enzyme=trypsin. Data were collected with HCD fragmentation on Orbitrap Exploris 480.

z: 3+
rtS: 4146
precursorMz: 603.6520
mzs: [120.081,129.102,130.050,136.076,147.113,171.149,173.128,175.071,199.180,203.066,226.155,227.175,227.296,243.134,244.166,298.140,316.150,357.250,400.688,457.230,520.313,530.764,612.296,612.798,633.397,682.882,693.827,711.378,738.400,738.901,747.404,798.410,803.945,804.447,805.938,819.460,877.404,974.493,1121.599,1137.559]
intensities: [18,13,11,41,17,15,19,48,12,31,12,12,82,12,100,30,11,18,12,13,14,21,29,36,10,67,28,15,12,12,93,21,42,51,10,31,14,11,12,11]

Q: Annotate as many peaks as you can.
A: 120.081 = imm. F, 129.102 = y1-H2O, 136.076 = imm. Y, 147.113 = y1, 175.071 = a2, 203.066 = b2, 226.155 = y2-H2O, 243.134 = int LE, 244.166 = y2, 298.140 = b3-H2O, 316.150 = b3, 357.250 = y3, 520.313 = y4, 633.397 = y5, 682.882 = y11^2, 738.400 = y12-H2O^2, 738.901 = y12-H2O^2 M+1, 747.404 = y12^2, 803.945 = y13^2, 804.447 = y13^2 M+1, 819.460 = y7, 877.404 = b7

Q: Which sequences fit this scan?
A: {"DSLEFREIGELYLPK": "99%"}

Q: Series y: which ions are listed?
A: y1, y2, y3, y4, y5, y7, y11, y12 and y13.

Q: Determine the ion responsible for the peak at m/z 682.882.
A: Peak at m/z 682.882, assigned y11^2: the last 11 residues (FREIGELYLPK), charge 2+.

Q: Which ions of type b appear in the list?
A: b2, b3 and b7.

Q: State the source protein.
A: Alpha-1-antichymotrypsin (SERPINA3, P01011), residues 301 to 315.